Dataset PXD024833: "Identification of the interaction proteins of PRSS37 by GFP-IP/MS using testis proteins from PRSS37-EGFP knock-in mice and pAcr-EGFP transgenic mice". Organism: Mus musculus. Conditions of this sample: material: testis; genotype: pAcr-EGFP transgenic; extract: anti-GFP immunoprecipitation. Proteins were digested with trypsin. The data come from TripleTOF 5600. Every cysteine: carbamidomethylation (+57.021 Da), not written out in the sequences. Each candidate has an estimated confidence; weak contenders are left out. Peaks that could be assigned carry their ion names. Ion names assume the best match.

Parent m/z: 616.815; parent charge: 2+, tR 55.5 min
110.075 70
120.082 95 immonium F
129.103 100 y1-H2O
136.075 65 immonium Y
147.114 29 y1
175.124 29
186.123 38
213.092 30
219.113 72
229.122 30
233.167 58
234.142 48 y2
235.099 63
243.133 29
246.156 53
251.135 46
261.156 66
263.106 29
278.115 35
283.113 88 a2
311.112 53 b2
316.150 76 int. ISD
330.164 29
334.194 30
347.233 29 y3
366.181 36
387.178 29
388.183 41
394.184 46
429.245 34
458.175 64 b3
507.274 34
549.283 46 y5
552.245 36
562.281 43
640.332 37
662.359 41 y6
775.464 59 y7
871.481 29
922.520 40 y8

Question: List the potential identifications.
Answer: M[Oxidation]YFIISDLSK
Match confidence: 99%
Runners-up: none

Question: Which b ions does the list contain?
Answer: b2 and b3.

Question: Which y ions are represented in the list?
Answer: y1, y2, y3, y5, y6, y7 and y8.

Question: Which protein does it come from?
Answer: Cytoplasmic dynein 2 heavy chain 1 (Dync2h1, Q45VK7), residues 3501 to 3510.

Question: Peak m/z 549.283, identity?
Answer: The annotation at m/z 549.283 is y5, which stands for the last 5 residues (SDLSK), charge 1+.